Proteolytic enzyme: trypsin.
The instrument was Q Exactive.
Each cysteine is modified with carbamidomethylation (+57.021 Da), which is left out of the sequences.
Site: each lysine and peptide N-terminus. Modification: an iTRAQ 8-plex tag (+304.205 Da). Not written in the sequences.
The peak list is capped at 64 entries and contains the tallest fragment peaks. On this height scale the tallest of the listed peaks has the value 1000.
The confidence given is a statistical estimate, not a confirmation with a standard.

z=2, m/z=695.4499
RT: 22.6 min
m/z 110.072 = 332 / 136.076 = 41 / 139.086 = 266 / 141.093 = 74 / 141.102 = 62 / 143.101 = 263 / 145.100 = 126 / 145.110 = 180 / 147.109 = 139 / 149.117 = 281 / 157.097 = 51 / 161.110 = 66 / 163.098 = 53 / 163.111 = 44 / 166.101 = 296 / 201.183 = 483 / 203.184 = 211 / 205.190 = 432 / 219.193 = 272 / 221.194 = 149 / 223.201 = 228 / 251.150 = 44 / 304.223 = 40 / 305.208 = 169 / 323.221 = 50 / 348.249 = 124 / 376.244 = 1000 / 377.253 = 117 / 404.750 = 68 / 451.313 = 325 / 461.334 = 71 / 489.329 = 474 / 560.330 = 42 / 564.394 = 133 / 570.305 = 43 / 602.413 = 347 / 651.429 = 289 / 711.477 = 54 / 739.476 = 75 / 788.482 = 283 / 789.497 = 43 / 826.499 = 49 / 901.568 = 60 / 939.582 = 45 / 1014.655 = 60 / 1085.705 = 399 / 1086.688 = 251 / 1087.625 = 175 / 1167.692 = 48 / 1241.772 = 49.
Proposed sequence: AILHSLK (probable)
Mods: only the fixed ones | Monoisotopic mass: 1388.8965 Da | Precursor error: -8.1 ppm
Fragment annotation:
| m/z | ion |
|---|---|
| 110.072 | Imm-H |
| 305.208 | tag ion |
| 348.249 | a1 |
| 376.244 | b1 |
| 404.750 | b5-H2O++ |
| 451.313 | y1 |
| 461.334 | a2 |
| 489.329 | b2 |
| 564.394 | y2 |
| 602.413 | b3 |
| 651.429 | y3 |
| 711.477 | a4 |
| 739.476 | b4 |
| 788.482 | y4 |
| 826.499 | b5 |
| 901.568 | y5 |
| 939.582 | b6 |
| 1014.655 | y6 |